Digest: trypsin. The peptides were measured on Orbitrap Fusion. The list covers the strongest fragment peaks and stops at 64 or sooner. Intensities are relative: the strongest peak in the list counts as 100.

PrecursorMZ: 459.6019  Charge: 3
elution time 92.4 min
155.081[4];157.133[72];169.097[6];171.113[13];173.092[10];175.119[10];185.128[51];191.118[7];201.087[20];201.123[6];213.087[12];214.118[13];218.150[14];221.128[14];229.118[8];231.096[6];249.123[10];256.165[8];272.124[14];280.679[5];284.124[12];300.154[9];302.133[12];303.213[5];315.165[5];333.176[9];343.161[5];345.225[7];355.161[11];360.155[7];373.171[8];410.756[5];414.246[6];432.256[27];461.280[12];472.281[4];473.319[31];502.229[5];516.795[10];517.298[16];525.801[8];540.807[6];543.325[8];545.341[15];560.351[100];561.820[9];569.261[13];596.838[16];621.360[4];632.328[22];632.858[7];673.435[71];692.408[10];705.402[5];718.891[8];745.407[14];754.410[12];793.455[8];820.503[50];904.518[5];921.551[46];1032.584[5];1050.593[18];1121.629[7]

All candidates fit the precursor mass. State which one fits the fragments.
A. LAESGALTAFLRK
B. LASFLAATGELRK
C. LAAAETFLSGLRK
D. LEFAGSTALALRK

Result: C, LAAAETFLSGLRK. In terms of matched b and y ions, the counts are 3 for A, 4 for B, 15 for C and 1 for D.

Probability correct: 0.99
Marked peaks: a2 at 157.133, internal AE-28 at 173.092, b2 at 185.128, internal AE at 201.087, internal LS at 201.123, internal ET-18 at 213.087, internal AAA at 214.118, internal TF-28 at 221.128, internal ET at 231.096, internal TF at 249.123, b3 at 256.165, internal AAE at 272.124, y5^2 at 280.679, internal AET-18 at 284.124, internal AET at 302.133, y2 at 303.213, internal AAAE at 343.161, internal AAET at 373.171, y7^2 at 410.756, internal SGLR at 414.246, y8^2 at 461.280, y4 at 473.319, y9-18^2 at 516.795, y9^2 at 525.801, y5-17 at 543.325, y5 at 560.351, y11^2 at 596.838, y6 at 673.435, y7 at 820.503, y8-17 at 904.518, y8 at 921.551, y9-18 at 1032.584, y9 at 1050.593, y10 at 1121.629
Probably mixed in: GLLDALDAK, charge 2, m/z 458.26; its peaks: b2 at 171.113, y2 at 218.150, y3 at 333.176, y5 at 517.298, y6 at 632.328, y7 at 745.407